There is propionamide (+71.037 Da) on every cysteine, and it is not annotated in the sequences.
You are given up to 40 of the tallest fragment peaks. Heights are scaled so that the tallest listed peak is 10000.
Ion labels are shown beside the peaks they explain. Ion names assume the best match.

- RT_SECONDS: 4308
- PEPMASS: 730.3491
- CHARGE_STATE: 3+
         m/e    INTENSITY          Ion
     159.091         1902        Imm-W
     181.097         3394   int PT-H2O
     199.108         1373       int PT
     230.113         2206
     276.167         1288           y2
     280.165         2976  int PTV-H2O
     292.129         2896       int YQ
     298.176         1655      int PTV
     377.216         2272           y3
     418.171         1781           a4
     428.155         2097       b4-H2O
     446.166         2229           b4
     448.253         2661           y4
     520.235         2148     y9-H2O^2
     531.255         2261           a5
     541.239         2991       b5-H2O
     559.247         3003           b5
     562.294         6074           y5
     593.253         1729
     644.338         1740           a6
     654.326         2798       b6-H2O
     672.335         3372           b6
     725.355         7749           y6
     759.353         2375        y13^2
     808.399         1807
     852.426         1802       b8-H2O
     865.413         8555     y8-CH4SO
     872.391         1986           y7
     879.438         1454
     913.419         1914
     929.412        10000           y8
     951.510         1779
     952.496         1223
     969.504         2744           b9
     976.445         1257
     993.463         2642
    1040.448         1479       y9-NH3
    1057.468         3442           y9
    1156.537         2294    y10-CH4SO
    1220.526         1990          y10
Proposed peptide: SN[Deamidated]GWILPTVYQGM[Oxidation]YNATTR
Estimated confidence: good, 95%
PTMs: deamidation on N2 and oxidation on M13
Theoretical neutral mass: 2188.0259 Da
Precursor mass error: -0.2 ppm
Matched intensity: 86%
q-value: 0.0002

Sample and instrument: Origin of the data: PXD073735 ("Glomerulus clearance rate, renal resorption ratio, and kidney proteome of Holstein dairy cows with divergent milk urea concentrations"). Sampled organism(s): Bos taurus. The sample: strain: German Holstein; material: kidney cortex and medulla; medium: total mixed ration, 15% crude protein. Digestion of the proteins employed trypsin. Recorded on Q Exactive HF.